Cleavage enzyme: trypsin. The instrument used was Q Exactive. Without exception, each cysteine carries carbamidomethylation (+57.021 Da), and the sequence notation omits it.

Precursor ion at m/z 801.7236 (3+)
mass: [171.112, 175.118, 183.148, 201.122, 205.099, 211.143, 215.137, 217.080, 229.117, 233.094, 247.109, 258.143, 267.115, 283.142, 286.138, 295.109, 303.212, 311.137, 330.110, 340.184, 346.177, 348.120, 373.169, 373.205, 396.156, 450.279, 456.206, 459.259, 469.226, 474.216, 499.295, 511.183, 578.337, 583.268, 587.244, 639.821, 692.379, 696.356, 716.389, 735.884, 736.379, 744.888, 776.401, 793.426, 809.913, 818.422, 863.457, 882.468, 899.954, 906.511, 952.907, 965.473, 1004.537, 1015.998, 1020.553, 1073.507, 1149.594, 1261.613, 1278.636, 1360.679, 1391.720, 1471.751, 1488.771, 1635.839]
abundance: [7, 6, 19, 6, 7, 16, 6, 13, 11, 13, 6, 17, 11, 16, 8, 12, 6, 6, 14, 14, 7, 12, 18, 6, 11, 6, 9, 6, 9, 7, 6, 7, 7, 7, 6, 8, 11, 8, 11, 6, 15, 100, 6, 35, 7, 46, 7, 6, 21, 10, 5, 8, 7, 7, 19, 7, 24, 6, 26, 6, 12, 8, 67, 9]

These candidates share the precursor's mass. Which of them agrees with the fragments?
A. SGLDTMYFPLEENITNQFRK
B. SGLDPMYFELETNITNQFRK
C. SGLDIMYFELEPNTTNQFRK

A
The b and y ion matches total 23 for A, 11 for B and 9 for C.

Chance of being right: 0.99
Marked peaks: 303.21 -> y2 +RK | 450.28 -> y3 +F | 578.34 -> y4 +Q | 692.38 -> y5 +N | 793.43 -> y6 +T | 906.51 -> y7 +I | 1020.55 -> y8 +N | 1149.59 -> y9 +E | 1278.64 -> y10 +E | 639.82 -> y10(2+) | 1391.72 -> y11 +L | 696.36 -> y11(2+) | 1488.77 -> y12 +P | 744.89 -> y12(2+) | 1635.84 -> y13 +F | 818.42 -> y13(2+) | 899.95 -> y14(2+) +Y | 965.47 -> y15(2+) +M | 1016.00 -> y16(2+) +T | 1073.51 -> y17(2+) +D | 258.14 -> b3 +SGL | 373.17 -> b4 +D | 474.22 -> b5 +T | 776.40 -> y6-NH3 | 1261.61 -> y10-NH3 | 1471.75 -> y12-NH3 | 735.88 -> y12-H2O(2+) | 736.38 -> y12-NH3(2+) | 809.91 -> y13-NH3(2+) | 456.21 -> b5-H2O | 587.24 -> b6-H2O | 171.11 -> int GL | 183.15 -> int PL-CO | 201.12 -> int LD-CO | 205.10 -> int TM-CO | 211.14 -> int PL | 215.14 -> int IT | 217.08 -> int DT | 229.12 -> int LD | 233.09 -> int TM | 267.12 -> int MY-CO | 283.14 -> int YF-CO | 286.14 -> int GLD | 295.11 -> int MY | 311.14 -> int YF | 330.11 -> int DTM-H2O | 340.18 -> int PLE | 348.12 -> int DTM | 396.16 -> int TMY | 469.23 -> int PLEE | 511.18 -> int DTMY | 583.27 -> int PLEEN